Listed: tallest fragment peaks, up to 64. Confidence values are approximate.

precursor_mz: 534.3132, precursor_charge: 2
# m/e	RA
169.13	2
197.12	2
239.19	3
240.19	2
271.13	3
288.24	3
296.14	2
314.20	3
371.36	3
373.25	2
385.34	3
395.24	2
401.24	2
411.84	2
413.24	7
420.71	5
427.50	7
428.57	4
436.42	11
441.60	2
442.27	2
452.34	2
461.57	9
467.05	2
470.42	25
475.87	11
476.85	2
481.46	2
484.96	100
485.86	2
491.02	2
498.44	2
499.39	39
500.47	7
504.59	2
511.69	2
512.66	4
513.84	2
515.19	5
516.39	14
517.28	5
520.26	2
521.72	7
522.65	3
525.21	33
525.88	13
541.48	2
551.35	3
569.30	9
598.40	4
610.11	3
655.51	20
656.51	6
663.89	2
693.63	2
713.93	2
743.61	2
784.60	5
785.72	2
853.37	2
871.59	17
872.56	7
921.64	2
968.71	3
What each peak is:
* 197.12 = b2
* 413.24 = b4
* 436.42 = y8^2
* 452.34 = b5-H2O
* 461.57 = b9^2
* 470.42 = b5
* 475.87 = y9-H2O^2
* 481.46 = y4-H2O
* 484.96 = y9^2
* 499.39 = y4
* 500.47 = y4 M+1
* 525.21 = prec-H2O^2
* 551.35 = b6-H2O
* 569.30 = b6
* 598.40 = y5
* 655.51 = y6
* 656.51 = y6 M+1
* 784.60 = y7
* 785.72 = y7 M+1
* 871.59 = y8
* 872.56 = y8 M+1
* 968.71 = y9
Proposed peptide: VPSEGVPVRK (confident)
Mods: none
Chemical formula: C47H82N14O14
Calculated monoisotopic mass: 1066.6135 Da
Mass error: -1.5 ppm
Cleavages seen: 7 of 9
Protein: SpoIVD-associated factor A (safA, O32062)
Protein's organism: Bacillus subtilis
Neutral mass: 1066.612 Da
Residues the ladder does not order: P7-R9

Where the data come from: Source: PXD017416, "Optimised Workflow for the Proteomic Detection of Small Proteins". The sample under study is from Bacillus subtilis subsp. subtilis str. 168. Experimental condition: strain: 168 trp+; material: cells (intracellular proteins); extract: Lys-C digest; method: LTQ Orbitrap Elite, CID. Tandem mass spectra were obtained by CID. Low-resolution MS/MS; allow 0.5 m/z on fragment masses.